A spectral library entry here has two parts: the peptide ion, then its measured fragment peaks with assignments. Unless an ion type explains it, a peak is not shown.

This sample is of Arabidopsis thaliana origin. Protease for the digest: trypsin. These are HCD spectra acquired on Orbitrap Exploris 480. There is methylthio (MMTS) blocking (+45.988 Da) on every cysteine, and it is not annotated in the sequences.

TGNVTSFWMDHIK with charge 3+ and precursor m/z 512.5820
120.08 100 imm(F)
129.10 16 y1-H2O
130.09 15 y1-NH3
131.08 36 a2
147.11 18 y1
159.08 40 b2
159.09 94 imm(W)
172.07 27 int GN
173.13 8 int VT-CO
186.12 32 int NV-CO
189.09 7 int TS
201.12 7 int VT
214.12 11 int NV
251.15 10 int HI
253.09 14 int DH
260.20 11 y2
271.14 8 int GNV
273.12 29 b3
344.19 8 a4
366.18 11 int DHI
372.19 11 b4
384.14 25 int MDH
397.26 26 y3
406.69 16 y6-NH3(2+)
488.74 8 y7(2+)
497.22 10 int MDHI
570.22 10 int WMDH
643.33 62 y5
829.41 69 y6
976.47 24 y7
1063.51 29 y8
1164.56 27 y9
P(correct): 0.99

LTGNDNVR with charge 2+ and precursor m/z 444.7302
175.12 23 y1
187.14 30 a2
215.14 12 b2
388.23 16 y3
503.26 10 y4
617.30 11 y5
674.32 100 y6
775.37 66 y7
P(correct): 0.99

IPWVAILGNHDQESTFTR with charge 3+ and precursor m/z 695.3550
120.08 26 imm(F)
159.09 51 imm(W)
175.12 22 y1
183.15 21 a2
211.15 23 b2
256.14 69 int PW-CO
258.16 21 y2-H2O
284.14 95 int PW
284.20 21 int VAI
286.16 22 int WV
383.21 35 int PWV
454.25 25 int PWVA
560.76 29 y9(2+)
611.31 23 y5
657.66 30 y17(3+)
702.83 79 y12(2+)
759.37 52 y13(2+)
786.38 31 y14-NH3(2+)
794.89 100 y14(2+)
835.92 24 y15-NH3(2+)
844.42 72 y15(2+)
868.42 33 y7
937.46 43 y16(2+)
983.44 45 y8
1291.56 64 y11
1404.66 25 y12
P(correct): 0.99

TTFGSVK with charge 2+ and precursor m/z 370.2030
120.08 26 imm(F)
129.10 20 y1-H2O
130.09 84 y1-NH3
147.11 29 y1
175.11 68 a2
185.09 10 b2-H2O
203.10 25 b2
205.10 6 int FG
221.13 13 int TF-CO
228.17 2 y2-H2O
231.11 2 int TF-H2O
246.18 13 y2
249.12 3 int TF
269.16 2 y5(2+)
274.12 13 int FGS-H2O
292.13 19 int FGS
333.21 11 y3
372.23 6 y4-H2O
390.24 43 y4
391.20 3 int FGSV
393.18 2 int TFGS
519.29 7 y5-H2O
537.30 100 y5
620.34 4 y6-H2O
638.35 31 y6
P(correct): 0.99

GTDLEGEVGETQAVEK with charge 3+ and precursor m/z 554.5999
129.10 58 y1-H2O
130.09 26 y1-NH3
131.08 28 a2
141.07 32 b2-H2O
147.11 47 y1
159.08 38 b2
256.09 33 b3-H2O
258.15 24 y2-H2O
274.10 28 b3
276.16 26 y2
375.22 22 y3
446.26 40 y4
574.32 22 y5
675.37 68 y6
684.28 22 b7-H2O
843.42 23 y8-H2O
861.43 100 y8
P(correct): 0.99

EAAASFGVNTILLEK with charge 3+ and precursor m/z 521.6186
120.08 100 imm(F)
129.10 56 y1-H2O
130.09 13 y1-NH3
143.08 21 int AA
147.11 35 y1
173.09 39 a2
183.08 25 b2-H2O
199.18 12 int IL-CO
201.09 24 b2
205.10 13 int FG
207.11 61 int SF-CO
215.14 15 int TI
216.10 15 int NT
227.18 24 int IL
230.11 15 int AAS
235.11 20 int SF
254.11 36 b3-H2O
258.15 29 y2-H2O
276.16 35 y2
292.13 27 int SFG
311.17 17 int NTI-H2O
325.15 21 b4-H2O
329.18 20 int NTI
389.24 60 y3
412.18 14 b5-H2O
442.27 19 int NTIL
502.33 88 y4
615.41 45 y5
616.28 14 b7-H2O
634.28 18 b7
716.46 34 y6
812.49 47 y7-H2O
830.50 69 y7
968.58 34 y9-H2O
P(correct): 0.99